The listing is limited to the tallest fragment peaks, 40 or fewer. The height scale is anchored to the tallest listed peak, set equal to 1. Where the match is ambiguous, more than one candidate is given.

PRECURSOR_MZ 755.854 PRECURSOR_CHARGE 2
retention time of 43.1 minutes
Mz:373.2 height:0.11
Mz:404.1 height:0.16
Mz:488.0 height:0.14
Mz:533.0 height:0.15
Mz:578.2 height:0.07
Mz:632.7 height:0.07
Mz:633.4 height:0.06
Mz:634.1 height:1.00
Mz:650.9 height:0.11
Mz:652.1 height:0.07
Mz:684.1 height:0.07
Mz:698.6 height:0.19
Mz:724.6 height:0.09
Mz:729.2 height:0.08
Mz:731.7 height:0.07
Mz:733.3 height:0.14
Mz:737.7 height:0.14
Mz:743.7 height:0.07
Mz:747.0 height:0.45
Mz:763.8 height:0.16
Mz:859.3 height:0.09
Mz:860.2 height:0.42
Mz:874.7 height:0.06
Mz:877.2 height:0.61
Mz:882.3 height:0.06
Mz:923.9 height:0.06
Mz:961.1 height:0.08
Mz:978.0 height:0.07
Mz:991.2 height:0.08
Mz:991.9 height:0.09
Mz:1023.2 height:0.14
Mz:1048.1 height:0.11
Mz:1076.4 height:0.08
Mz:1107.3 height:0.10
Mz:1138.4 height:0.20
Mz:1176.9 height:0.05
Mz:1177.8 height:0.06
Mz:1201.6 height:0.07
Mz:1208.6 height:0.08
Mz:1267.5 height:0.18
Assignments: y6 634.1, b7 877.2, precursor-H2O(2+) 747.0, y8 860.2, y10 1138.4, y12(2+) 698.6, y11 1267.5, y4 404.1, y5 533.0, y9 1023.2, b4 488.0, b5 650.9, b3 373.2, b9 1107.3, b7-H2O 859.3, y7-H2O 729.2, b8-NH3 961.1, b10 1208.6, b8 978.0
Peptide: NEEDYLITETGAR
How sure: firm
Modified residues: none; Chemical formula: C63H99N17O26; Theoretical neutral mass: 1509.6947 Da; Explained intensity: 72%; Order not shown by the fragments: G11-R13

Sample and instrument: Protease: trypsin. Instrument = Orbitrap Fusion Lumos; fragmentation = CID. Fragment m/z values are accurate only to about 0.5.